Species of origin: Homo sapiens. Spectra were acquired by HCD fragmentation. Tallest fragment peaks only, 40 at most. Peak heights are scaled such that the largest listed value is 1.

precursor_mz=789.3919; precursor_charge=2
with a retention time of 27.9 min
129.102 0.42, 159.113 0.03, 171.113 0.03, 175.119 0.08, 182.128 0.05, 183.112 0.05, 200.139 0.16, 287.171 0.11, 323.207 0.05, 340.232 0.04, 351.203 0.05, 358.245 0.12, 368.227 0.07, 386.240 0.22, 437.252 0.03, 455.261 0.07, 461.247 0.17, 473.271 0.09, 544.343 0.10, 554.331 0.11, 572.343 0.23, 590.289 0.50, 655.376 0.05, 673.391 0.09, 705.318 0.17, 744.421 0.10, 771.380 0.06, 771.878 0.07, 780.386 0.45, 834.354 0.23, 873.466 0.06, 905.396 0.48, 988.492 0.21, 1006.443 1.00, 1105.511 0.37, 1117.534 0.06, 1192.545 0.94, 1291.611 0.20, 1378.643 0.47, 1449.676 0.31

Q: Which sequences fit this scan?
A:
1) KASVSVTAEDEGTQR: 99%

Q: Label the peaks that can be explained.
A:
- y1, 175.12
- b2-H2O, 182.13
- b2-NH3, 183.11
- b2, 200.14
- b3, 287.17
- a4, 358.25
- b4-H2O, 368.23
- b4, 386.24
- b5-H2O, 455.26
- y4, 461.25
- b5, 473.27
- a6, 544.34
- b6-H2O, 554.33
- b6, 572.34
- y5, 590.29
- b7-H2O, 655.38
- b7, 673.39
- y6, 705.32
- b8, 744.42
- parent-H2O(2+), 780.39
- y7, 834.35
- b9, 873.47
- y8, 905.40
- b10, 988.49
- y9, 1006.44
- y10, 1105.51
- b11, 1117.53
- y11, 1192.55
- y12, 1291.61
- y13, 1378.64
- y14, 1449.68

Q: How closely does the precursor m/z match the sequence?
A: 0.0 ppm, based on a calculated m/z of 789.3919.

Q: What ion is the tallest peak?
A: Ion: y9. m/z: 1006.443. Corresponds to the last 9 residues (TAEDEGTQR), charge 1+.

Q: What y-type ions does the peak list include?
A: y1, y4, y5, y6, y7, y8, y9, y10, y11, y12, y13 and y14.